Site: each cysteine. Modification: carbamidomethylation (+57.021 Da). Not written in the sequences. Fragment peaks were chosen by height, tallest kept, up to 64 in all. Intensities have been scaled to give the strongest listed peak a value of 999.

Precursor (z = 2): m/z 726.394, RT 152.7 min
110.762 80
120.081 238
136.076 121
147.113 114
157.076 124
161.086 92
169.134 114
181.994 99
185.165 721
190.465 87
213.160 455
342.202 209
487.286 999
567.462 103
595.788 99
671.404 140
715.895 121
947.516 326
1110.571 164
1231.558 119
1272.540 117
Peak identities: y1 +K = 147.11 | y5 = 487.29 | y7 +AI = 671.40 | y9 +FE = 947.52 | y10 +Y = 1110.57 | b2 +LV = 213.16 | b3 +E = 342.20 | a2 = 185.17 | imm(F) = 120.08 | imm(Y) = 136.08
Proposed sequence: LVEYFEAIPGVSK, confident, 99%
PTMs: none | Theoretical neutral mass: 1450.7708 Da | Share of listed intensity explained: 75% | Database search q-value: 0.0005 | Species: Physcomitrium patens

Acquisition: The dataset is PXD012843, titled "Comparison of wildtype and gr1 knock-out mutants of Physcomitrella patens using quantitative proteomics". Taxon: Physcomitrium patens. Conditions of this sample: material: protonema; treatment: low light; mixed genotypes: wild type background (plastid roGFP2 sensor line) and gr1 knockout. The digesting enzyme was trypsin. Instrument: Q Exactive; fragmentation: HCD.